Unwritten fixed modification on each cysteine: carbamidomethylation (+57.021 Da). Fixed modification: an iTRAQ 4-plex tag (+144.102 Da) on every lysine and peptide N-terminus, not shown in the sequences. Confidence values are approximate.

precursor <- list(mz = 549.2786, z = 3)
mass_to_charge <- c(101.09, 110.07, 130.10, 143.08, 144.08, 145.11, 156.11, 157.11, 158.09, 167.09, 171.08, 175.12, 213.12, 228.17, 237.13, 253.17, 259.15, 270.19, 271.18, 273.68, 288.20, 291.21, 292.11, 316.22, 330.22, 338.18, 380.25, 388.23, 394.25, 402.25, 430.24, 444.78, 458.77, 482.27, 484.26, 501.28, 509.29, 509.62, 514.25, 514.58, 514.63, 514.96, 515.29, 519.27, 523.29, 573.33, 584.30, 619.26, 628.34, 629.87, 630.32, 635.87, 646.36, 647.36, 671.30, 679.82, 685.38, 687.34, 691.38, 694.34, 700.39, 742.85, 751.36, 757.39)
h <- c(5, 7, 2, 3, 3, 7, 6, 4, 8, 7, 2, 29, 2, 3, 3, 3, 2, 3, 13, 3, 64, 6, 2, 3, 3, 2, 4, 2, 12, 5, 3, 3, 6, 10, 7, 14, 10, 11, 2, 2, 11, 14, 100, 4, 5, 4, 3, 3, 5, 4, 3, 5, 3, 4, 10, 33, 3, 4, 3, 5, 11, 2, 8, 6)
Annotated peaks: nothing assigned
Putative IDs: none found
Measured neutral mass: 1644.814 Da

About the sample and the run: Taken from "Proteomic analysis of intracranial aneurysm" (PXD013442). In terms of species, the sample is from Homo sapiens. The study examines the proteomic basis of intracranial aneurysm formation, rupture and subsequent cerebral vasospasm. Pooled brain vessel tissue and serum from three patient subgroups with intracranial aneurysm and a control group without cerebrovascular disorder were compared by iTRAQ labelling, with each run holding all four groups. Sample details: material: brain vessel tissue; groups in itraq mix: control and three intracranial aneurysm subgroups (pooled). Protease: trypsin. Peptides were fragmented with HCD and the spectra were recorded on LTQ Orbitrap.